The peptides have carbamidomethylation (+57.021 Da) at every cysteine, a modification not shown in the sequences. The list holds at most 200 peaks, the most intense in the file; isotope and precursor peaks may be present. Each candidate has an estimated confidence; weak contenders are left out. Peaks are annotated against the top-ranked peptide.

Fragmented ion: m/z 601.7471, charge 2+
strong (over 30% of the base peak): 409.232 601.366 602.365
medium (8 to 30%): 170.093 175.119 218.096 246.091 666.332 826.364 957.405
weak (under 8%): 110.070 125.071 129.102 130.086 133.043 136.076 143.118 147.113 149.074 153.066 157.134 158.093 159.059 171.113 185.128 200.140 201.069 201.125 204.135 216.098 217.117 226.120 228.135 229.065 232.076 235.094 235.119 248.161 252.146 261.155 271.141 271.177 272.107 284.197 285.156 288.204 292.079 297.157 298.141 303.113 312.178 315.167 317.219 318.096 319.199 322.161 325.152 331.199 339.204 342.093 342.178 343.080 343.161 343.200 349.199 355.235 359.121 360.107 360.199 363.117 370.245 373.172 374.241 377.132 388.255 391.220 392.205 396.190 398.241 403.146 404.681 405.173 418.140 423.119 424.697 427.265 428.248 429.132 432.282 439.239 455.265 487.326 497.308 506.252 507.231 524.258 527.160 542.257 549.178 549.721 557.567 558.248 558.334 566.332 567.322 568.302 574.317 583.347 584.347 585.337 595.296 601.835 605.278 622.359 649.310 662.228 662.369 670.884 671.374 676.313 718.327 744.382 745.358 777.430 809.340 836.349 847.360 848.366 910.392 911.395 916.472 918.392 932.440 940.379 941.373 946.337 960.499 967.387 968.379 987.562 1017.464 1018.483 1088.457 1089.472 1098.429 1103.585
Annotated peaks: 409.232 y3 | 826.364 y7 | 957.405 y8 | 218.096 a2 | 666.332 y6 | 175.119 y1 | 246.091 b2 | 595.296 y5 | 377.132 b3 | 392.205 y3-NH3 | 524.258 y4 | 809.340 y7-NH3 | 235.119 internal PH | 360.107 b3-NH3 | 292.079 internal MC | 133.043 immonium C(cam) | 418.140 internal CAAD | 229.065 b2-NH3 | 391.220 y3-H2O | 940.379 y8-NH3 | 312.178 y2 | 158.093 y1-NH3 | 232.076 internal CA | 507.231 y4-NH3 | 363.117 internal MCA | 303.113 internal CAA | 405.173 y7-NH3(2+) | 649.310 y6-NH3 | 359.121 b3-H2O | 110.070 immonium H | 423.119 internal MMC | 404.681 y7-H2O(2+) | 506.252 y4-H2O
Match: NMMCAADPHR (almost certain, 99%)
Mods: only the fixed ones; Chemical formula: C46H75N17O15S3; Monoisotopic mass: 1201.4791 Da; Mass error: +0.5 ppm; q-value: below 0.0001; Order not fixed by the main ion series: N1-M2

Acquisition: Sample conditions: organism: Cuerna striata; material: spermatostyles (pooled from several males); extract: SDS-PAGE gel slice, in-gel tryptic digest; fraction: gel slice 2. Digested with trypsin. The experiment used Orbitrap Fusion Lumos as its mass spectrometer.